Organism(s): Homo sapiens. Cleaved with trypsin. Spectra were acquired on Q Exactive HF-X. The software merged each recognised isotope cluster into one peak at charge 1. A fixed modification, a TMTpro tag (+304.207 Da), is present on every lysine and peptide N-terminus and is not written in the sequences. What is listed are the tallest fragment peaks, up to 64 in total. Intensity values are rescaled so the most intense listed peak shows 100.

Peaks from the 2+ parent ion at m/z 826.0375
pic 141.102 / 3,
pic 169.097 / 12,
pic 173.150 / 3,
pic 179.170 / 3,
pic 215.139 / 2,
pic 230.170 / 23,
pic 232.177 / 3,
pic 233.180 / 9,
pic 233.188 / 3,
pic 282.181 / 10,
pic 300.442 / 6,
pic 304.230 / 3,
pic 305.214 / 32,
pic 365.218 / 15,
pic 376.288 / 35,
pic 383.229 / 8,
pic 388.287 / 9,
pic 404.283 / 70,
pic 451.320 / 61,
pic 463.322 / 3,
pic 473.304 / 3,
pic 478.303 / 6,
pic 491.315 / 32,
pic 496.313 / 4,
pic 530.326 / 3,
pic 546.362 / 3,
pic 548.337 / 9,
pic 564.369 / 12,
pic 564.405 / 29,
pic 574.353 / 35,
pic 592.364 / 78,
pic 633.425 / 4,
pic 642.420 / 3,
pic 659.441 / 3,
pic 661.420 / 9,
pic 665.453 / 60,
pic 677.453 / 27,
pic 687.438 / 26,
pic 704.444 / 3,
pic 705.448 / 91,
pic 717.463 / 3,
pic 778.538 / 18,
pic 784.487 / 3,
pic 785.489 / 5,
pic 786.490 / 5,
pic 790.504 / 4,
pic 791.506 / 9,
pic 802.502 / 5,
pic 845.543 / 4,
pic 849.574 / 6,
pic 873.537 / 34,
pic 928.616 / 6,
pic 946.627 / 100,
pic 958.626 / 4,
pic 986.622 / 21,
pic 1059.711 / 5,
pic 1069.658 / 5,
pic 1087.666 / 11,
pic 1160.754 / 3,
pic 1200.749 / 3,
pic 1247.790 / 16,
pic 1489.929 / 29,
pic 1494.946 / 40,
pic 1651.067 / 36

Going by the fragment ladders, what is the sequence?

Converting the precursor at m/z 826.0375 (2+) to neutral mass gives 1650.060 Da.

y ladder, read from the C-terminal end, beginning with water plus a proton (19.018):
y1 451.320: +432.302 = K(+304.21)
y2 564.405: +113.085 = L/I
y3 665.453: +101.048 = T
y4 778.538: +113.085 = L/I
y5 849.574: +71.036 = A
y6 946.627: +97.053 = P
y7 1059.711: +113.084 = L/I
y8 1160.754: +101.043 = T
y9 1247.790: +87.036 = S
The last y ion falls 403.28 short of MH+, which corresponds to V with the terminal +304.21

The b ladder begins at 1.007 (a proton) and is read from the N-terminus:
b1 404.283: +403.276 = V with the terminal +304.21
b2 491.315: +87.032 = S
b3 592.364: +101.049 = T
b4 705.448: +113.084 = L/I
b5 802.502: +97.054 = P
b6 873.537: +71.035 = A
b7 986.622: +113.085 = L/I
b8 1087.666: +101.044 = T
b9 1200.749: +113.083 = L/I
MH+ minus water minus the last b ion: 432.31 = K(+304.21)

Match = VSTLPAITLK, mass (calc.) = 1650.058 Da. The mass differences alone cannot distinguish L from I.

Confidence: 99%
Identified fragments:
- int(PA-CO), 141.10
- int(PA), 169.10
- int(TL), 215.14
- int(LPA), 282.18
- intact tag, 305.21
- a1, 376.29
- int(TLPA), 383.23
- b1, 404.28
- y1, 451.32
- a2, 463.32
- b2-H2O, 473.30
- b2, 491.32
- int(PAITL), 496.31
- a3, 564.37
- y2, 564.41
- b3-H2O, 574.35
- b3, 592.36
- y3, 665.45
- a4, 677.45
- b4-H2O, 687.44
- b4, 705.45
- y4, 778.54
- b5-H2O, 784.49
- b5, 802.50
- a6, 845.54
- y5, 849.57
- b6, 873.54
- y6-H2O, 928.62
- y6, 946.63
- a7, 958.63
- b7, 986.62
- y7, 1059.71
- b8-H2O, 1069.66
- b8, 1087.67
- y8, 1160.75
- b9, 1200.75
- y9, 1247.79
- p, 1651.07